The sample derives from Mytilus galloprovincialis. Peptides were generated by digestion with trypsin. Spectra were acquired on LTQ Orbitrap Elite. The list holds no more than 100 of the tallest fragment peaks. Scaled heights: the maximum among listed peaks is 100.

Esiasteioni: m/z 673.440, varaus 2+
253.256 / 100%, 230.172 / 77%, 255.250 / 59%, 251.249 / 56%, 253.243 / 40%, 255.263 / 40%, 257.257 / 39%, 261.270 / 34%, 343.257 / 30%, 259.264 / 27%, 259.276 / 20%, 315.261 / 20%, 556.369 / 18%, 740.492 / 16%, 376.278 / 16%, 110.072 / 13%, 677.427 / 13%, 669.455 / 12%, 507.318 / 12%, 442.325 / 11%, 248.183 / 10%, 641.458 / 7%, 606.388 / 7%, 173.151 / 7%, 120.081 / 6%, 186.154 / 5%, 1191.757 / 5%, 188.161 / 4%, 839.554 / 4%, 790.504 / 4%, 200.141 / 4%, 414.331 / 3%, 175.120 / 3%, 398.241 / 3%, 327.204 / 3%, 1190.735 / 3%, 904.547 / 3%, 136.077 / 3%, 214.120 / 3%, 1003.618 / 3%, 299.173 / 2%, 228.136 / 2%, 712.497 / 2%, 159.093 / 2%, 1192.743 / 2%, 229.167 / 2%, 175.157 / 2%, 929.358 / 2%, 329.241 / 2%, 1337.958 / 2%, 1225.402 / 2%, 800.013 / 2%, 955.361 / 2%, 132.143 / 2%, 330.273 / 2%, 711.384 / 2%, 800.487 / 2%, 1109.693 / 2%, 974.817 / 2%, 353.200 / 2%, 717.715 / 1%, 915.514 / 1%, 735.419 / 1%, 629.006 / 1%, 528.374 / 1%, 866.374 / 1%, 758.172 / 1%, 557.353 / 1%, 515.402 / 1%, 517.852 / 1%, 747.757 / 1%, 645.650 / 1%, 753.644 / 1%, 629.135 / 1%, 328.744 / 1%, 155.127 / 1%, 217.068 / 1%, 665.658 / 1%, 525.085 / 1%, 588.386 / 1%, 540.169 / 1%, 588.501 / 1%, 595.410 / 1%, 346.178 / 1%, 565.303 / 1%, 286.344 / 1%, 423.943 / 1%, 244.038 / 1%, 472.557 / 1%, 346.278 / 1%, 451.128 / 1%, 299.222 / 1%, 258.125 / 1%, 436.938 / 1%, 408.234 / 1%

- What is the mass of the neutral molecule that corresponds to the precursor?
  M = (m/z − 1.00728) × 2 = 1344.865 Da.

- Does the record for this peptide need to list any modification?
  Yes. Modification entry: a TMT 6/10/11-plex tag on the N-terminus and a TMT 6/10/11-plex tag on K8.

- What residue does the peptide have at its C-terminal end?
  It is lysine (K).

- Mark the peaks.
  376.278: y1 +K[+229.1629]
507.318: y2 +M
606.388: y3 +V
677.427: y4 +A
790.504: y5 +L
904.547: y6 +N
1003.618: y7 +V
343.257: b1 +[+229.1629]-L
442.325: b2 +V
556.369: b3 +N
669.455: b4 +L
740.492: b5 +A
839.554: b6 +V
315.261: a1
414.331: a2
528.374: a3
641.458: a4
712.497: a5
299.173: internal-NLA
327.204: internal-VNL
398.241: internal-VNLA
230.172: tag ion

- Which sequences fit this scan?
  [+229.1629]-LVNLAVMK[+229.1629], probability 99%